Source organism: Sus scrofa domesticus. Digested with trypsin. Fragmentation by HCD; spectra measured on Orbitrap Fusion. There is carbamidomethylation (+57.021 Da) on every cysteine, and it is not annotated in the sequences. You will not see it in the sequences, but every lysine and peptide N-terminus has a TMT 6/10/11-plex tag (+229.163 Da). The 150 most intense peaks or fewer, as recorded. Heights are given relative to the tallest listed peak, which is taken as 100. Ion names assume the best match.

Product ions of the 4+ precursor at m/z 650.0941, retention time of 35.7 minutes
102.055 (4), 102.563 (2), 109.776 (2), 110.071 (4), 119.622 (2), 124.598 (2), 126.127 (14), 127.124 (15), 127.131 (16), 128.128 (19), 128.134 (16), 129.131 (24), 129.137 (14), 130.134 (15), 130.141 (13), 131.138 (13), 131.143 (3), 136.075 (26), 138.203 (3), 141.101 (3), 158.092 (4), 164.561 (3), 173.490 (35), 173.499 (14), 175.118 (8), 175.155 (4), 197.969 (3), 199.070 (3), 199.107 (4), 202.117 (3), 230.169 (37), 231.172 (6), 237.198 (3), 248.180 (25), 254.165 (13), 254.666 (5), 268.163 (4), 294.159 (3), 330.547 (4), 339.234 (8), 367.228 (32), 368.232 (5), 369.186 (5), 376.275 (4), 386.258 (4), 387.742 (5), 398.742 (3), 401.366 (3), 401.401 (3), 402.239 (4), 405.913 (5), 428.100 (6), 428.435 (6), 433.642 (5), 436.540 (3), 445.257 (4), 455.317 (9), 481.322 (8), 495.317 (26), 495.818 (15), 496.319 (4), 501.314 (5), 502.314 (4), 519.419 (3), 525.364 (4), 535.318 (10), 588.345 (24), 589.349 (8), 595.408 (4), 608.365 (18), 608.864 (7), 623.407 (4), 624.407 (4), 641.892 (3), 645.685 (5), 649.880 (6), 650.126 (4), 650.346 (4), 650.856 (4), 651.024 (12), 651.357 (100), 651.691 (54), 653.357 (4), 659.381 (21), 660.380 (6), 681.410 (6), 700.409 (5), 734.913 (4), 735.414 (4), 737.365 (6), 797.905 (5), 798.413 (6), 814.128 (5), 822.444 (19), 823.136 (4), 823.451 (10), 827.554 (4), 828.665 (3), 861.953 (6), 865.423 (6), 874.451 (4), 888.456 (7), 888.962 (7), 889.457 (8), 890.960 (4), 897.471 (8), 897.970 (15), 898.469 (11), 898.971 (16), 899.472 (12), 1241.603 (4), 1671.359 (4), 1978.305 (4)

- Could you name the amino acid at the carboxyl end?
  R (arginine).

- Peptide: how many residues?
  Residues: 19.

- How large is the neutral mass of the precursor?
  Mass (neutral) 2596.347 Da, computed as (m/z − 1.00728) × 4.

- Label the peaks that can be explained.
  Imm-E 102.055
Imm-H 110.071
tag reporter 126.127
tag reporter 127.124
tag reporter 127.131
tag reporter 128.128
tag reporter 128.134
tag reporter 129.131
tag reporter 129.137
tag reporter 130.134
tag reporter 130.141
tag reporter 131.138
tag reporter 131.143
Imm-Y 136.075
y1-NH3 158.092
y1 175.118
intact tag 230.169
intact tag M+1 231.172
b3++ 268.163
b5+++ 330.547
a1 339.234
b1 367.228
b1 M+1 368.232
b7+++ 405.913
b5++ 495.317
b5++ M+1 495.818
b5++ M+2 496.319
y4 501.314
b3 535.318
y5 588.345
y5 M+1 589.349
b7++ 608.365
b7++ M+1 608.864
internal PAPK 623.407
y6 659.381
y6 M+1 660.380
internal PKPE 681.410
b9++ 700.409
y7 822.444
y7 M+1 823.451
b12++ 888.456
b12++ M+1 888.962
b12++ M+2 889.457

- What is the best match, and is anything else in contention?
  {"HPAPKPEPSCSEYASVQVR": "99%"}